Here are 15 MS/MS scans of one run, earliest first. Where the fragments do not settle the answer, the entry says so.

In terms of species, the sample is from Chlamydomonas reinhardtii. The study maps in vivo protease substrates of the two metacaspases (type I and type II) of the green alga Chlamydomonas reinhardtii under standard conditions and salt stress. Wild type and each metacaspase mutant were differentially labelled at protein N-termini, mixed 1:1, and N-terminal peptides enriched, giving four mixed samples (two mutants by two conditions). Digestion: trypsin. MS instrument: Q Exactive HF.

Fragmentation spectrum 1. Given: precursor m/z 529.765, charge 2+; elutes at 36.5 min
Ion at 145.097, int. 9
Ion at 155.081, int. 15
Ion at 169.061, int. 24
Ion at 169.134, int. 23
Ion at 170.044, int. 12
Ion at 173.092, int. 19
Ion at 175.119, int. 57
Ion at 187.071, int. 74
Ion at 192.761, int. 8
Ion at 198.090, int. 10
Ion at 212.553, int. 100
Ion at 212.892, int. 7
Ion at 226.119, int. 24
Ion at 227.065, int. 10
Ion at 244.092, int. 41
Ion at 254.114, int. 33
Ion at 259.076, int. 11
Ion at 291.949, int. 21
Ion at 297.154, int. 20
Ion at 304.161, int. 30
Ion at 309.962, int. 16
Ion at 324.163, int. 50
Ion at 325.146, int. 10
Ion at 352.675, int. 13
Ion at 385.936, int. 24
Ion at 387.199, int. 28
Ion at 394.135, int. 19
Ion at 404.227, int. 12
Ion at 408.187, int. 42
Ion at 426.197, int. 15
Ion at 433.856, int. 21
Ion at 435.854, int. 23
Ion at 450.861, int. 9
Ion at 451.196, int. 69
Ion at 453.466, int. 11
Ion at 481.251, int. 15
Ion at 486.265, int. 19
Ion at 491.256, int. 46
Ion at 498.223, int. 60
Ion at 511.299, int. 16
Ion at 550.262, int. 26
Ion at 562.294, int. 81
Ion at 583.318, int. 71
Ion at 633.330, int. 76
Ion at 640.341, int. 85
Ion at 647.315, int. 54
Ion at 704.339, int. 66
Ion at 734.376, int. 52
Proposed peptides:
1) (pyro)-QAAATAASTAGR [0.95]
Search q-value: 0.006 | Source protein: TATA element modulatory factor 1 TATA binding domain-containing protein (CHLRE_09g400812v5, A0A2K3DF01) | Observed mass: 1057.515 Da
Assigned peaks: 175.119: y1, 404.227: y4, 491.256: y5, 562.294: y6, 633.330: y7, 734.376: y8, 254.114: b3, 325.146: b4, 426.197: b5, 387.199: y4-NH3, 408.187: b5-H2O, 550.262: b7-H2O, 155.081: a2, 226.119: a3, 297.154: a4

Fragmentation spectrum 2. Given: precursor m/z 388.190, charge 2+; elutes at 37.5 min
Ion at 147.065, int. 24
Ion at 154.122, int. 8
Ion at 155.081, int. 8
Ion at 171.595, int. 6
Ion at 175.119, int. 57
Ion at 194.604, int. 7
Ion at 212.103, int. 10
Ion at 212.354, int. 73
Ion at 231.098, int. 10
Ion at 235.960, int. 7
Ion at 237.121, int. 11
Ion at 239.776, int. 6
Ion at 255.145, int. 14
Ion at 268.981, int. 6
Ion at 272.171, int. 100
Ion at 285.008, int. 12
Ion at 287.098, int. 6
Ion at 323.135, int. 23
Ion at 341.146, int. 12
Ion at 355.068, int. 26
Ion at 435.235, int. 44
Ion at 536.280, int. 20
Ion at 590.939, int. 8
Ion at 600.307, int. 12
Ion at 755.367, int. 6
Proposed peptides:
1) (pyro)-QGATYPR [0.80]
Observed mass: 774.365 Da
Assigned peaks: 175.119: y1, 272.171: y2, 435.235: y3, 536.280: y4, 341.146: b4, 255.145: y2-NH3, 323.135: b4-H2O, 212.103: a3

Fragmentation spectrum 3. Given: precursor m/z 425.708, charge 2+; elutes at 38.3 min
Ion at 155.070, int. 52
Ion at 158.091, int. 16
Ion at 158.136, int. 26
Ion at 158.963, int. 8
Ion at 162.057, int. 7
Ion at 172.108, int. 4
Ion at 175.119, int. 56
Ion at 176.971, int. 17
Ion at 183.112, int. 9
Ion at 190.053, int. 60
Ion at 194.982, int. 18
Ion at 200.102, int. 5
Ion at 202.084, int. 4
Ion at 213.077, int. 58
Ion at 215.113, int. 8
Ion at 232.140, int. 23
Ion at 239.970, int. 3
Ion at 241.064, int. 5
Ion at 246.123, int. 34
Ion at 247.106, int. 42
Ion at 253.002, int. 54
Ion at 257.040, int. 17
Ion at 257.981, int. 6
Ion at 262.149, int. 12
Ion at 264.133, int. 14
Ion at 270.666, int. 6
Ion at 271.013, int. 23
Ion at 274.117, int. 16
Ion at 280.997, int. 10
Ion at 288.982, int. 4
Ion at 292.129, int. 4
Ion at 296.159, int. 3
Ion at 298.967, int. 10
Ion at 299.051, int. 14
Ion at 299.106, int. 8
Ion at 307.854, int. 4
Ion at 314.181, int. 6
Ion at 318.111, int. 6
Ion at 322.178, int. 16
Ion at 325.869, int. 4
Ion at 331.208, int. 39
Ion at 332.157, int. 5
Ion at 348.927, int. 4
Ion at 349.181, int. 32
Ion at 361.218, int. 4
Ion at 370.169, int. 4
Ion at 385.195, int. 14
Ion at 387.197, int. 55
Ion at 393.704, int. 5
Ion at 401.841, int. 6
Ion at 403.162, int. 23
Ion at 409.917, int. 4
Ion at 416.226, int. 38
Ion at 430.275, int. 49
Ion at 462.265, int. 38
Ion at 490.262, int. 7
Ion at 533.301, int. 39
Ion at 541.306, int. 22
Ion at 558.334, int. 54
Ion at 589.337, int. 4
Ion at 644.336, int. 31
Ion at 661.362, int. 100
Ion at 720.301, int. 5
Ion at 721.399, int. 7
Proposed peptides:
1) (ac)-M(ox)QALSSR [0.95]
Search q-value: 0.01 | Source protein: Photosystem I reaction center subunit IV, chloroplastic (PSAE, P12352) | Observed mass: 849.401 Da
Assigned peaks: 175.119: y1, 262.149: y2, 349.181: y3, 462.265: y4, 533.301: y5, 661.362: y6, 190.053: b1, 318.111: b2, 158.091: y1-NH3, 332.157: y3-NH3, 644.336: y6-NH3, 322.178: y6-H2O(2+), 162.057: a1, 393.704: prec-CH4SO(2+)

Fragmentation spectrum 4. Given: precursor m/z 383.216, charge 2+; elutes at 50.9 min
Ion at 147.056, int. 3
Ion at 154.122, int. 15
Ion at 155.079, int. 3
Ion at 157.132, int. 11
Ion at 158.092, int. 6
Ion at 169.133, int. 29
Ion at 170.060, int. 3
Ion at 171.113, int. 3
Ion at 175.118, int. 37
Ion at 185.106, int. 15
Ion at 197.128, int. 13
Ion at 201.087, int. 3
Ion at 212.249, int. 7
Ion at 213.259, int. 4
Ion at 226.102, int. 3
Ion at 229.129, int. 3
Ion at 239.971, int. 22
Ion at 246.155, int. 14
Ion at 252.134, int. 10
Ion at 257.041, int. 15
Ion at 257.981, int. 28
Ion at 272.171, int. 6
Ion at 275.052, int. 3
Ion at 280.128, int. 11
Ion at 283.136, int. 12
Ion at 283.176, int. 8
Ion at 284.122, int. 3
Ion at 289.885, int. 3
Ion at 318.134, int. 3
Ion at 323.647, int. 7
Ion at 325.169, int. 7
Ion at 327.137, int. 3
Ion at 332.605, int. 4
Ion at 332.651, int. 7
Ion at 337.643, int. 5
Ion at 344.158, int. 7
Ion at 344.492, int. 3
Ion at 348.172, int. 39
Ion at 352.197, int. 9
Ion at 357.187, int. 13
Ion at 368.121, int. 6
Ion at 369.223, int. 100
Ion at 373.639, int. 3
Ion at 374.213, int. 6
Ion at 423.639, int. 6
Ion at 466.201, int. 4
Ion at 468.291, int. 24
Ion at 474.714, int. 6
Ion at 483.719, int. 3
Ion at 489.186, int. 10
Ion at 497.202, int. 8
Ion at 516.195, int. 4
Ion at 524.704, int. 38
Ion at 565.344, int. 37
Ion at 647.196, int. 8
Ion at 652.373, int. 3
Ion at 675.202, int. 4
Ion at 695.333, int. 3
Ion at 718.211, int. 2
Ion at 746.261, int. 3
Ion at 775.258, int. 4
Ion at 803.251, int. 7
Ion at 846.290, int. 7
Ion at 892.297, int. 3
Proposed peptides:
1) (ac)-ASPVPPR [0.98]
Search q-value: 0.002 | Source protein: Aldehyde dehydrogenase domain-containing protein (CHLRE_13g605650v5, A8JAX9) | Observed mass: 764.417 Da
Assigned peaks: 175.118: y1, 272.171: y2, 369.223: y3, 468.291: y4, 565.344: y5, 283.176: y5(2+), 652.373: y6, 201.087: b2, 158.092: y1-NH3, 352.197: y3-NH3, 280.128: b3-H2O, 374.213: prec-H2O(2+)

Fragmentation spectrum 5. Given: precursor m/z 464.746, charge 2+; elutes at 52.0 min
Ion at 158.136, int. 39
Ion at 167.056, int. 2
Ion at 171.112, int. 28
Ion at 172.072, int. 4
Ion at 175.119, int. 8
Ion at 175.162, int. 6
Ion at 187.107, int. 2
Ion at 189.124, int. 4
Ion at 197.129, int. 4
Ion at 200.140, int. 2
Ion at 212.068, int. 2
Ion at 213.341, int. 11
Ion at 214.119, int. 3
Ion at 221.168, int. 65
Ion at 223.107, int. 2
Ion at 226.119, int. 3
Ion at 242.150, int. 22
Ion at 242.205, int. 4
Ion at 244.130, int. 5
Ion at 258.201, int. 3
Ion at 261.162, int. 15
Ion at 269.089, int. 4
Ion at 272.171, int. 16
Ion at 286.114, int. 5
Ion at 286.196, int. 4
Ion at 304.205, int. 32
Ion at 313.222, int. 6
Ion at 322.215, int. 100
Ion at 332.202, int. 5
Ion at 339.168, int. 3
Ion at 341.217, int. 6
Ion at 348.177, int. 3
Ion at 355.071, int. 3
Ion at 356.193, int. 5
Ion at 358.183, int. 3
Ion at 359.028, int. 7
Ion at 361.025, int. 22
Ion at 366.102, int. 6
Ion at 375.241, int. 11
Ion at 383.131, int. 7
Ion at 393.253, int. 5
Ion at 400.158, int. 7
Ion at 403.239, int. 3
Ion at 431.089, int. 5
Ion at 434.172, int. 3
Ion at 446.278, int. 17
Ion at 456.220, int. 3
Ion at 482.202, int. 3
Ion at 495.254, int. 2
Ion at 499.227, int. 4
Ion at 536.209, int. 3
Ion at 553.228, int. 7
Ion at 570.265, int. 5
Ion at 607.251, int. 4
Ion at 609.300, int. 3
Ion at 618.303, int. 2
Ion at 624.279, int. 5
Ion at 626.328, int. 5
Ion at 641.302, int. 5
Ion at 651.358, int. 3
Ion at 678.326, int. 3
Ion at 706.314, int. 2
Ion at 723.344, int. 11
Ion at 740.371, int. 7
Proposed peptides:
1) VAAVNGNNLG [0.75]
Observed mass: 927.477 Da
Assigned peaks: 189.124: y2, 171.112: b2, 242.150: b3, 341.217: b4, 626.328: b7, 740.371: b8, 495.254: b6-NH3, 609.300: b7-NH3, 723.344: b8-NH3, 313.222: a4

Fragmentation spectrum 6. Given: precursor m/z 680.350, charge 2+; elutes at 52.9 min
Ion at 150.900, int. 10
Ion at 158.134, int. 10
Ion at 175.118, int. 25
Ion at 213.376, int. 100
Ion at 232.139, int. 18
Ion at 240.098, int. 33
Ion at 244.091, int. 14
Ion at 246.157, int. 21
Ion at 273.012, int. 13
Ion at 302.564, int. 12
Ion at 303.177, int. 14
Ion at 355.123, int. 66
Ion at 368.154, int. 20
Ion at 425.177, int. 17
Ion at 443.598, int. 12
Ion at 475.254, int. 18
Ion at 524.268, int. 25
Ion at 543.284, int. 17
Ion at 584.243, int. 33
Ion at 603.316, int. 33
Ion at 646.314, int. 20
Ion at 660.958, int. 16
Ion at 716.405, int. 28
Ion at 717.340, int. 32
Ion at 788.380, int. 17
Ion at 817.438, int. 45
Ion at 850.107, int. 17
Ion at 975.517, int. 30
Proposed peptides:
1) QQQGTTLQTAAGR [0.99]
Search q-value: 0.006 | Source protein: Uncharacterized protein (CHLRE_12g561100v5, A0A2K3D5H0) | Observed mass: 1358.685 Da
Assigned peaks: 175.118: y1, 232.139: y2, 303.177: y3, 475.254: y5, 603.316: y6, 716.405: y7, 817.438: y8, 975.517: y10, 543.284: y11-H2O(2+), 240.098: b2-NH3, 368.154: b3-NH3, 425.177: b4-NH3

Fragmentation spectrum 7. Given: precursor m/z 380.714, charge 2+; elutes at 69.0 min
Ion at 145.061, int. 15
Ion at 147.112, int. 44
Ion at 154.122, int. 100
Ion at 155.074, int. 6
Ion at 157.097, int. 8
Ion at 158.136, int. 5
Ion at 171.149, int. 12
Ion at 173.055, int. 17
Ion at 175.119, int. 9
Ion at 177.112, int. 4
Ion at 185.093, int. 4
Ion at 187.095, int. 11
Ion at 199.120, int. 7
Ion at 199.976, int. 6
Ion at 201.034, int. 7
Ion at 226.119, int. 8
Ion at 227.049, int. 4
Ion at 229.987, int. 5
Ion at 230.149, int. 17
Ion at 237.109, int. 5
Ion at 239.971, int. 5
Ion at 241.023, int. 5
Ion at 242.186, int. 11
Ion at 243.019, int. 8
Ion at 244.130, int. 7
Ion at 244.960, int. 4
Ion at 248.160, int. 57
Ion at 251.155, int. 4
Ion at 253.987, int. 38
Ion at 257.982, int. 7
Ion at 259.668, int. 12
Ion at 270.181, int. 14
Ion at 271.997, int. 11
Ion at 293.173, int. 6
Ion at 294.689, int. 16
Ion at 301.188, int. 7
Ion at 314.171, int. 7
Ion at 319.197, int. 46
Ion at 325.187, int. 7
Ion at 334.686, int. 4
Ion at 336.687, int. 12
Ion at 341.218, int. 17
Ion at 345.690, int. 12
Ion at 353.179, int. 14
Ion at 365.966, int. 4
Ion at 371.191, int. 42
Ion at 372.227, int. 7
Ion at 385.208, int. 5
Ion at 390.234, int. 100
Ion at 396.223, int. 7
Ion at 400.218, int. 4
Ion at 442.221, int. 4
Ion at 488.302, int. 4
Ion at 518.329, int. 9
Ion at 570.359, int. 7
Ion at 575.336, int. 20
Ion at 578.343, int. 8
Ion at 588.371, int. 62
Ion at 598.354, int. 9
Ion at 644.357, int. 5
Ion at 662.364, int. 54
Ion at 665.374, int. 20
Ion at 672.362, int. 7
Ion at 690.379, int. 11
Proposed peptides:
1) EAAVAATK [0.50]
Observed mass: 759.413 Da
Assigned peaks: 147.112: y1, 248.160: y2, 319.197: y3, 390.234: y4, 371.191: b4, 230.149: y2-H2O, 301.188: y3-H2O, 372.227: y4-H2O, 353.179: b4-H2O, 244.130: a3

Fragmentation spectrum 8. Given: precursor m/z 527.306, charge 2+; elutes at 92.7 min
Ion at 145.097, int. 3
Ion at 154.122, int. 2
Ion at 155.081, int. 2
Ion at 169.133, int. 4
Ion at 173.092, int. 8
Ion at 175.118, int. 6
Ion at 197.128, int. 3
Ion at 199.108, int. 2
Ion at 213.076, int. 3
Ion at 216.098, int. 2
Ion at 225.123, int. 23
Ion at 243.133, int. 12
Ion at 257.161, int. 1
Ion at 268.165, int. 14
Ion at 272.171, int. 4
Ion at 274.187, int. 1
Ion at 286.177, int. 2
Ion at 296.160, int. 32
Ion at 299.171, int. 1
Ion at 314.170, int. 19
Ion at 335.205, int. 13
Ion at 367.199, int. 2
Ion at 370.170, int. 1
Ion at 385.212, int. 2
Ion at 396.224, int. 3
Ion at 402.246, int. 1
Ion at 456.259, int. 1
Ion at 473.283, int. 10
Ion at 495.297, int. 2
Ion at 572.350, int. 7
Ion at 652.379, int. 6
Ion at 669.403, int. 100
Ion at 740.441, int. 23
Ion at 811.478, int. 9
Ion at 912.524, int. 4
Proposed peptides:
1) EIAALPGGGLR [0.65]
Observed mass: 1052.597 Da
Assigned peaks: 175.118: y1, 402.246: y4, 669.403: y7, 335.205: y7(2+), 740.441: y8, 811.478: y9, 243.133: b2, 314.170: b3, 385.212: b4, 225.123: b2-H2O, 296.160: b3-H2O, 367.199: b4-H2O, 286.177: a3, 155.081: int PG, 268.165: int LPG

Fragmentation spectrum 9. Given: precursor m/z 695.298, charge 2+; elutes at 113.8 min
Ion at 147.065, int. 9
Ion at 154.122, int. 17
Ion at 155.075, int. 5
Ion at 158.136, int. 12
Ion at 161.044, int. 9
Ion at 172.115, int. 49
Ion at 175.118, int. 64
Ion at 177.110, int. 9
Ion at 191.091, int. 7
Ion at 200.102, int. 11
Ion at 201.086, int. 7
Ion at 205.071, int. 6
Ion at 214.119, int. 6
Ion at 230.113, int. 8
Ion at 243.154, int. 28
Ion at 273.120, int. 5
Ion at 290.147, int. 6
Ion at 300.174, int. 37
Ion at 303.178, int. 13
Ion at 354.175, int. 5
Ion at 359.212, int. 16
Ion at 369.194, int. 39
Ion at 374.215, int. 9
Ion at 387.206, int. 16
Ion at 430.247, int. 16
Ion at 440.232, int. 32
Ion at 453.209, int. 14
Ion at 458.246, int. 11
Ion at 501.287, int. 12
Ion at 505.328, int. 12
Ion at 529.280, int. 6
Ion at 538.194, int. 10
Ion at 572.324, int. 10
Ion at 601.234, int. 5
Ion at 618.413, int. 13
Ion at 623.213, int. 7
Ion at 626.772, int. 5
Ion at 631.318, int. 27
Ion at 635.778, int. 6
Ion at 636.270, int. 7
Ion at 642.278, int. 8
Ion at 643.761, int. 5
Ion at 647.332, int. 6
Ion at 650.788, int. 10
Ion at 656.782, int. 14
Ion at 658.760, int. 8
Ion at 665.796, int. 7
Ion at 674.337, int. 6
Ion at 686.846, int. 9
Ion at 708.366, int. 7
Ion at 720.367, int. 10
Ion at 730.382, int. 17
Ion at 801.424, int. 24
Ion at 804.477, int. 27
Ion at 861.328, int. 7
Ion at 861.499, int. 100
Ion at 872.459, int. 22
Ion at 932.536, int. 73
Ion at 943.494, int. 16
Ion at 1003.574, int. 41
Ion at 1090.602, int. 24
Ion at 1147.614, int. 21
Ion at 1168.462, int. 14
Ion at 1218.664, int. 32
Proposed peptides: unknown
Observed mass: 1388.581 Da

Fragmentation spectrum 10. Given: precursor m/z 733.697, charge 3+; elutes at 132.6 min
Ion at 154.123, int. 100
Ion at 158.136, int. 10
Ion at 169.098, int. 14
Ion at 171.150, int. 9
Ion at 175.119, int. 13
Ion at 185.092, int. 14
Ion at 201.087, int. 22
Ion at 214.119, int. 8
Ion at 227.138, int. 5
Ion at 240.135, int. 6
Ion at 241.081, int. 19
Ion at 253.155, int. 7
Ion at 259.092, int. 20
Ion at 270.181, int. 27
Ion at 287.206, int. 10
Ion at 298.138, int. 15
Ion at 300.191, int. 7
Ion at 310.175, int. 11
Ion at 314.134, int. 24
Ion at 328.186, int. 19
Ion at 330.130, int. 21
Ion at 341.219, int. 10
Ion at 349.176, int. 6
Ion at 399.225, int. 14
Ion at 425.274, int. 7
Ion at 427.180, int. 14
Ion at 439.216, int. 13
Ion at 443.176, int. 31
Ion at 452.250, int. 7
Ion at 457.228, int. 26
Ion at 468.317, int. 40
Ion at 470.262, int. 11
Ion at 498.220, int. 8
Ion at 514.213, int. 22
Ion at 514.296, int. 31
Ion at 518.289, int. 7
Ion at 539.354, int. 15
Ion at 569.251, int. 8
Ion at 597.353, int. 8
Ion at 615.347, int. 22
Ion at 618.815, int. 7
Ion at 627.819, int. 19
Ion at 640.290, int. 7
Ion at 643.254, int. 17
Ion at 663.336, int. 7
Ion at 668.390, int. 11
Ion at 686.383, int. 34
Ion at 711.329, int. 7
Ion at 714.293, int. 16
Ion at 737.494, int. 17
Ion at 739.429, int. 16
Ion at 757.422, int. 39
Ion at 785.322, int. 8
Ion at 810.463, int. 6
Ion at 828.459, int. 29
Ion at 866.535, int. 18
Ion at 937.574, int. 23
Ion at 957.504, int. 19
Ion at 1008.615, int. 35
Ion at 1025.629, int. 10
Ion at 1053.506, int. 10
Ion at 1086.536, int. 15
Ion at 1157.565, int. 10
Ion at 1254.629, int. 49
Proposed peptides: none found
Observed mass: 2198.069 Da

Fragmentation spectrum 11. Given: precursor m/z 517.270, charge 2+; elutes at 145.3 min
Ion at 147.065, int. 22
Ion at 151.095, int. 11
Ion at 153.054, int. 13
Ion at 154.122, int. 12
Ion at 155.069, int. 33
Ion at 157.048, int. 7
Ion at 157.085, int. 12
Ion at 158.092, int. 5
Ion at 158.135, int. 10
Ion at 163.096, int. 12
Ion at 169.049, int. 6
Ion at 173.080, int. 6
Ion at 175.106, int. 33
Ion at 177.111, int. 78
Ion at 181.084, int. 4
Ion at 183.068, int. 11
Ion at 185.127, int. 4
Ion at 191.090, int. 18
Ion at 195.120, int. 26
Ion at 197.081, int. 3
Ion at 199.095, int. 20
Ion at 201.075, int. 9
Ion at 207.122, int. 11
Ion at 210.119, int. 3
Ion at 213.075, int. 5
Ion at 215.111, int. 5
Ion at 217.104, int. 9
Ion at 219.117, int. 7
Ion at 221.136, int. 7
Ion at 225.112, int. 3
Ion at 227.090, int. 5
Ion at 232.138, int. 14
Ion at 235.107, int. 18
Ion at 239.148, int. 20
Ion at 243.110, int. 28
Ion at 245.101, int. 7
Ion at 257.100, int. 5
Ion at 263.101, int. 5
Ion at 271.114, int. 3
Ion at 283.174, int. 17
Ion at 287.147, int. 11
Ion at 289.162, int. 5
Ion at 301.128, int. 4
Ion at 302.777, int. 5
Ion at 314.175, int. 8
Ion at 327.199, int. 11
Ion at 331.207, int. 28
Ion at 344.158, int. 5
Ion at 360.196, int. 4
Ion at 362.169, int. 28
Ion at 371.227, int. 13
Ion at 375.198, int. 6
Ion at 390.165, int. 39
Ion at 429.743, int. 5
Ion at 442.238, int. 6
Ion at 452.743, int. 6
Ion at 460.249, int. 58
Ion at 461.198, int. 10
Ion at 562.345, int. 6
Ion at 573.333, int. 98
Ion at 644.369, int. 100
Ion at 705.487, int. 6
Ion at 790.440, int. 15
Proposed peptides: none found
Observed mass: 1032.525 Da

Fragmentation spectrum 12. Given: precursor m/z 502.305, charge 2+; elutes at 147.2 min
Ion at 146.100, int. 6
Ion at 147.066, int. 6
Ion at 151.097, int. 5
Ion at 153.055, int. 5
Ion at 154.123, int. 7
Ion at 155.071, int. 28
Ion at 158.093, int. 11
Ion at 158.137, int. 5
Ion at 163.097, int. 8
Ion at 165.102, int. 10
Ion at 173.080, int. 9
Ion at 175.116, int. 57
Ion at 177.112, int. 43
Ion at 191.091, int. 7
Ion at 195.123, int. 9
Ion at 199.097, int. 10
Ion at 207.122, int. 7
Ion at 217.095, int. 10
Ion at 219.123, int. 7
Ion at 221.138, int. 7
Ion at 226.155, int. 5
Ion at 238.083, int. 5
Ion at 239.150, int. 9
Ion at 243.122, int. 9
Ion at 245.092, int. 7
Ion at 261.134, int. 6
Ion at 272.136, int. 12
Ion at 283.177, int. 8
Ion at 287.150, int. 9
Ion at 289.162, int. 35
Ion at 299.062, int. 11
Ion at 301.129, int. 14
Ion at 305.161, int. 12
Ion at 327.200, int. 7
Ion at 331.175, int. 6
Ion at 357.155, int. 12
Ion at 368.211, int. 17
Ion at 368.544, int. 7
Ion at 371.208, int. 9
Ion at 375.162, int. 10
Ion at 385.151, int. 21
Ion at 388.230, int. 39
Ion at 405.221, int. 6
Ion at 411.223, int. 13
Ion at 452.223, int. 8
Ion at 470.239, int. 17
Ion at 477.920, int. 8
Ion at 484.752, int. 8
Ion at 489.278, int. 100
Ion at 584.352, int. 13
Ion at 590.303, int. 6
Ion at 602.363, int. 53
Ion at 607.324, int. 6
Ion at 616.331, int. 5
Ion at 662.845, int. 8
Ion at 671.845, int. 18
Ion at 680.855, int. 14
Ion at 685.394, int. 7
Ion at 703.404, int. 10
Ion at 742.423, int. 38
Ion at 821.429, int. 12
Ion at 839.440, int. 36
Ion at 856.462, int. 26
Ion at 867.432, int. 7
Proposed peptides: no peptide assigned
Observed mass: 1002.595 Da

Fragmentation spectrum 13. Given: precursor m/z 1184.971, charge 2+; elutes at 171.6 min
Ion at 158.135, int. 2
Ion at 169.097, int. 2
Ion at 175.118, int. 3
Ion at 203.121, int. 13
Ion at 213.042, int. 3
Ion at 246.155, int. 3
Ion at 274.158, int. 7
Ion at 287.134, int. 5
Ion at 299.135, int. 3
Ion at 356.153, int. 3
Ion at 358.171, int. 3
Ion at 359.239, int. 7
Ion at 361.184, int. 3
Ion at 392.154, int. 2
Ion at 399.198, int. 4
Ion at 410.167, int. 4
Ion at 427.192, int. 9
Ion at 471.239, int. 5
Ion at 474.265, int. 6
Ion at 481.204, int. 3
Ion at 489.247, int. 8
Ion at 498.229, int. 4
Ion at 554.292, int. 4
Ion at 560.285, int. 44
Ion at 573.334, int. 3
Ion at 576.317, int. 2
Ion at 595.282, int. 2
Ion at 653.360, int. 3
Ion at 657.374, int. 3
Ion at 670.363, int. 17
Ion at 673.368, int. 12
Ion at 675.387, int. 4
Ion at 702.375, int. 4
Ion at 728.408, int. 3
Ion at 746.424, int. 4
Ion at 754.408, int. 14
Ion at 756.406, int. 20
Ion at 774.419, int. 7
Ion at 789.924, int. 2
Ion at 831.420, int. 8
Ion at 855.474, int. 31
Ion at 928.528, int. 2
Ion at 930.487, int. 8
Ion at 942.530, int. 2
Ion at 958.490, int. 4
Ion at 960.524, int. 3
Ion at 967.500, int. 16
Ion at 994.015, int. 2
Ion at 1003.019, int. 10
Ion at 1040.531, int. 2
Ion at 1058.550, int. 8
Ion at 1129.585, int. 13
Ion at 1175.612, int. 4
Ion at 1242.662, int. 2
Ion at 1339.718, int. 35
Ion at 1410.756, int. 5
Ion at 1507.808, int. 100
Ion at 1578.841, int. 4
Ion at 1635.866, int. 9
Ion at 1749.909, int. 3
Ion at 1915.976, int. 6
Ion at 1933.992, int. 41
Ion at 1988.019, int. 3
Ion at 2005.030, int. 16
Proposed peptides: unassigned
Observed mass: 2367.927 Da

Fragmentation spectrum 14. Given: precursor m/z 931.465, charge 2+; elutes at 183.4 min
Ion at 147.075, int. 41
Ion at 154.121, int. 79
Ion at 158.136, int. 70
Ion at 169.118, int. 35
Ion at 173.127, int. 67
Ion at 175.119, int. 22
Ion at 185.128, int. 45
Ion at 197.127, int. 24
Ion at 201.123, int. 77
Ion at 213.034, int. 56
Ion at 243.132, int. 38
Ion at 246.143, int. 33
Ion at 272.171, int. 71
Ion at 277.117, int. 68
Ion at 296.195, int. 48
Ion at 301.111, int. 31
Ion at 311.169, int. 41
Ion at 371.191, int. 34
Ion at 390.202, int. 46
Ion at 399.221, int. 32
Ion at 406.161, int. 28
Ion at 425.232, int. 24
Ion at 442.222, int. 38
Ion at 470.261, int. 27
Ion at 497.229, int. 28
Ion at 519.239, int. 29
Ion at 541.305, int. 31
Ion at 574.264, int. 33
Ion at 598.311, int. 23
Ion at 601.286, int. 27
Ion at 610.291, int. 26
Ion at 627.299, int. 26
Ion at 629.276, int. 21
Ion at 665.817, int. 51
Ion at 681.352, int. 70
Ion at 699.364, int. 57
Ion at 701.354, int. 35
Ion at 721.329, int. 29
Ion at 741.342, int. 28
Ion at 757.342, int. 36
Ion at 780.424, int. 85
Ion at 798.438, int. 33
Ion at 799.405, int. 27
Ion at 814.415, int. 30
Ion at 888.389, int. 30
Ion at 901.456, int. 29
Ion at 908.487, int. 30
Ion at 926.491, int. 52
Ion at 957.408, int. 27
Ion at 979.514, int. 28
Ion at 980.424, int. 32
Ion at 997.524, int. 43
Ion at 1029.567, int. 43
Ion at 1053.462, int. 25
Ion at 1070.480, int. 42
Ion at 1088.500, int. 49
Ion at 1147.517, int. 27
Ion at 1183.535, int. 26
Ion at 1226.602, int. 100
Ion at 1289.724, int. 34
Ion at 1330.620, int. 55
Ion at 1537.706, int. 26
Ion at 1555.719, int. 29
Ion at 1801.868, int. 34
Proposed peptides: unassigned
Observed mass: 1860.915 Da

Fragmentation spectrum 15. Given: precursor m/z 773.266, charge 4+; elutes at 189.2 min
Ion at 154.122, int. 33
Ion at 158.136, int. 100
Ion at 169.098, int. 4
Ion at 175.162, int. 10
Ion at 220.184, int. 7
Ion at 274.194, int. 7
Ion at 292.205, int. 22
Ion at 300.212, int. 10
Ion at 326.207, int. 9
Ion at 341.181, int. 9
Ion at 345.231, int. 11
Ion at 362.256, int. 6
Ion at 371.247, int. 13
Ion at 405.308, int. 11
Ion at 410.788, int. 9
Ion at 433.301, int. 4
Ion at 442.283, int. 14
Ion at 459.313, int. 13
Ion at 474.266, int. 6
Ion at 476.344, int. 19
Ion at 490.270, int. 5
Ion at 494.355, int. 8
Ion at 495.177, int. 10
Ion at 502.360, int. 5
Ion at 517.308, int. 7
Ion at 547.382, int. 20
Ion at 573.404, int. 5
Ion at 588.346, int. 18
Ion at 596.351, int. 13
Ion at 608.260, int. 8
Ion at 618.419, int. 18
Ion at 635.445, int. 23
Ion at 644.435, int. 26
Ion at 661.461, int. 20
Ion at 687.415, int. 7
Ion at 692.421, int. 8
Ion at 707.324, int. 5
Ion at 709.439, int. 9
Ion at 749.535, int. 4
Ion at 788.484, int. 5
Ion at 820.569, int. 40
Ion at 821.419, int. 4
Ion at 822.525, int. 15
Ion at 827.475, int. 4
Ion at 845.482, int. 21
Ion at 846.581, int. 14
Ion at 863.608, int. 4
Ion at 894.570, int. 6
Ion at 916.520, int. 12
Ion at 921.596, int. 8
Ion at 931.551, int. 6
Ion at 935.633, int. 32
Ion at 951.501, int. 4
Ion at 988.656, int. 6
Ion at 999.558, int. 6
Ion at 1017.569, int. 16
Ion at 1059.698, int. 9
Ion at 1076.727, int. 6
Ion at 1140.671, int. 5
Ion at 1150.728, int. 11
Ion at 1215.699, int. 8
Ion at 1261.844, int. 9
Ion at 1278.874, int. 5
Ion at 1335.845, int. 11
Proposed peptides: no reliable match
Observed mass: 3089.035 Da